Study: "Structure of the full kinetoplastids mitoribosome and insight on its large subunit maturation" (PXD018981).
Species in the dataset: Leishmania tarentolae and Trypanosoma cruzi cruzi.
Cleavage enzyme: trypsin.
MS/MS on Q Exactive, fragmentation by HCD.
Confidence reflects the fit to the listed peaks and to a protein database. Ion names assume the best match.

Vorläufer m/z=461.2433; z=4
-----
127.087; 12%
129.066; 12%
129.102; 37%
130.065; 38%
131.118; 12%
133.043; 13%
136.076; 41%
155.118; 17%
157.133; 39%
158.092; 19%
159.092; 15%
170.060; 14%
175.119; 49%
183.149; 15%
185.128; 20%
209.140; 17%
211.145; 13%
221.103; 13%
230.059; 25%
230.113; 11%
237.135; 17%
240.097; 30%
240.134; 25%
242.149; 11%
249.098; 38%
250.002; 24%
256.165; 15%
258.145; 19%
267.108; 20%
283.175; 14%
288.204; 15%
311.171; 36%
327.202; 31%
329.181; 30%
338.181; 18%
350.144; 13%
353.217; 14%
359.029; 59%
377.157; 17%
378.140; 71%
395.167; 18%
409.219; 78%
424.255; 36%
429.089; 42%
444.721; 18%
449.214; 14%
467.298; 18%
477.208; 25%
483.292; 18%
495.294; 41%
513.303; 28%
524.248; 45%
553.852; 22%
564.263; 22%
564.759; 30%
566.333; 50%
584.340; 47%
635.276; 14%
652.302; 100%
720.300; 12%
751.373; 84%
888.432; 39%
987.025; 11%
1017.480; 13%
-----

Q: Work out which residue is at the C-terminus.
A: Arginine [R].

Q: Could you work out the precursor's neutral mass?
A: That works out to 1840.944 Da: (m/z − 1.00728) × 4.

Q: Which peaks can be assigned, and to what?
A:
  652.302 y5
  751.373 y6
  409.219 y3
  566.333 b6-18
  175.119 y1
  584.340 b6
  524.248 y4
  136.076 imm. Y
  495.294 b5-18
  157.133 int. LA-28
  888.432 y7
  249.098 int. EH-18
  424.255 b4-18
  327.202 int. LAAA
  564.759 y9-17^2
  513.303 b5
  240.134 b2-18
  564.263 y9-18^2
  267.108 int. EH
  185.128 int. LA
  158.092 y1-17
  258.145 b2
  338.181 y2
  395.167 int. QEH
  444.721 y7^2
  209.140 int. HV-28
  377.157 int. QEH-18
  237.135 int. HV
  256.165 int. LAA
  353.217 b3-18
  635.276 y5-17
  1017.480 y8
  242.149 int. IQ

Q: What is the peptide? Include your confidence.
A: EKLAAAIQEHVQDAYR
Probability correct: 0.99
Other contenders: none

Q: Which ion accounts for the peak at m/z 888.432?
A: Peak m/z 888.432 -> y7: the last 7 residues (HVQDAYR), charge 1+.

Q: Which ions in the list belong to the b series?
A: b2, b5 and b6.

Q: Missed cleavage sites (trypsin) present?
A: The chain stayed uncut after K2, which makes 1.

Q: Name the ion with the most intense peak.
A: Peak m/z 652.302 -> y5: the last 5 residues (QDAYR), charge 1+.